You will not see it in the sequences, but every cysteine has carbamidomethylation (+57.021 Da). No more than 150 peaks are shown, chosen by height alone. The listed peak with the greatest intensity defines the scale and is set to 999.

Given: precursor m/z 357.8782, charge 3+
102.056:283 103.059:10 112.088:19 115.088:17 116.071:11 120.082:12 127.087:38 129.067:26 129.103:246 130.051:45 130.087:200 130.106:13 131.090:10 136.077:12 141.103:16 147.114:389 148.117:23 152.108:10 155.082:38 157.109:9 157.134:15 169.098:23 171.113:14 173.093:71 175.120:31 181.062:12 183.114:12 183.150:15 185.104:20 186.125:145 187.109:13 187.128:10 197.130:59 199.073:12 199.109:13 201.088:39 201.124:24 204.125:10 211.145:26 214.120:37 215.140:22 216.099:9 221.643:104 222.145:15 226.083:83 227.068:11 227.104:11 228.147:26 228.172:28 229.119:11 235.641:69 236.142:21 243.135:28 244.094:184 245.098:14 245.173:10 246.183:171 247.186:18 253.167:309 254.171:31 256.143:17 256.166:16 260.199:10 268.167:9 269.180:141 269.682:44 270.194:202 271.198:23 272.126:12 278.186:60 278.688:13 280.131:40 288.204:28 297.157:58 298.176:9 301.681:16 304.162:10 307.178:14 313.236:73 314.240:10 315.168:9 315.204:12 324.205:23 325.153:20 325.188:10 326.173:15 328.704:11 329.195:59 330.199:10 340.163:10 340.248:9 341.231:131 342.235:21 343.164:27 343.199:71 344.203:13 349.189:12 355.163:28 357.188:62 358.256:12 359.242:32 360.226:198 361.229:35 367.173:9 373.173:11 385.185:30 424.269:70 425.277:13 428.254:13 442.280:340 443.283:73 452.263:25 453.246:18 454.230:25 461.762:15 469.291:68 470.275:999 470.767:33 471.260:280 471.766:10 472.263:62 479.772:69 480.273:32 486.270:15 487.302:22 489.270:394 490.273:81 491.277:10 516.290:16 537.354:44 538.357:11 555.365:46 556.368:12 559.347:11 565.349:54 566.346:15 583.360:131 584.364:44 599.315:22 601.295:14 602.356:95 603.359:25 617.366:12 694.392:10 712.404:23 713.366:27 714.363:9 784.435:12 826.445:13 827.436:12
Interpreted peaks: y_1 = 147.114, y_2 = 246.183, y_3 = 360.226, y_4 = 489.270, y_5 = 602.356, y_5 2+ = 301.681, y_8 2+ = 479.772, b_2 = 270.194, b_3 = 341.231, b_4 = 470.275, b_4 2+ = 235.641, b_5 = 583.360, b_6 = 712.404, b_7 = 826.445, y_1-H2O = 129.103, y_1-NH3 = 130.087, y_2-H2O = 228.172, y_3-NH3 = 343.199, y_4-H2O = 471.260, y_8-H2O 2+ = 470.767, b_2-NH3 = 253.167, b_2-NH3 2+ = 127.087, b_3-NH3 = 324.205, b_4-H2O = 452.263, b_4-NH3 = 453.246, b_5-H2O = 565.349, b_6-H2O = 694.392, a_3 = 313.236, a_4 = 442.280, a_5 = 555.365, int(AE-CO) = 173.093, int(NV-CO) = 186.125, int(AE) = 201.088, int(NV) = 214.120, int(EI-CO) = 215.140, int(EN-CO) = 216.099, int(EN-H2O) = 226.083, int(RA) = 228.147, int(EI) = 243.135, int(EN) = 244.094, int(ENV-H2O) = 325.153, int(ENV) = 343.164, int(RAE) = 357.188, E immonium = 102.056, R-NH3 immonium = 112.088, E immonium iso1 = 103.059, y_1-H2O iso1 = 130.106, y_1-NH3 iso1 = 131.090, y_1 iso1 = 148.117, int(NV-CO) iso1 = 187.128, b_4 2+ iso1 = 236.142, int(EN) iso1 = 245.098, y_2 iso1 = 247.186, b_2-NH3 iso1 = 254.171, b_2 iso1 = 271.198, a_3 iso1 = 314.240, b_3 iso1 = 342.235, y_3-NH3 iso1 = 344.203, y_3 iso1 = 361.229, a_4 iso1 = 443.283, y_4-H2O iso1 = 472.263, y_8 2+ iso1 = 480.273, y_4 iso1 = 490.273, y_4 iso2 = 491.277, a_5 iso1 = 556.368, b_5 iso1 = 584.364, y_5 iso1 = 603.359
ID: LRAEIENVK (0.99)
Theoretical neutral mass: 1070.6084 Da
Intensity explained: 77%
Cleavages seen: 8 of 8
Source protein: Keratin, type II cytoskeletal 2 oral (KRT76, Q01546)
Residues: 411-419

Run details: Sample source (organism): Homo sapiens. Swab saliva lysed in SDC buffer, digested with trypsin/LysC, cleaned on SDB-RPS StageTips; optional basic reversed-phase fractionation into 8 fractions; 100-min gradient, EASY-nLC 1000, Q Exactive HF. Sample details: material: saliva; clinical group: healthy; fraction: 7. Cleaved with trypsin. Tandem mass spectra were obtained by HCD.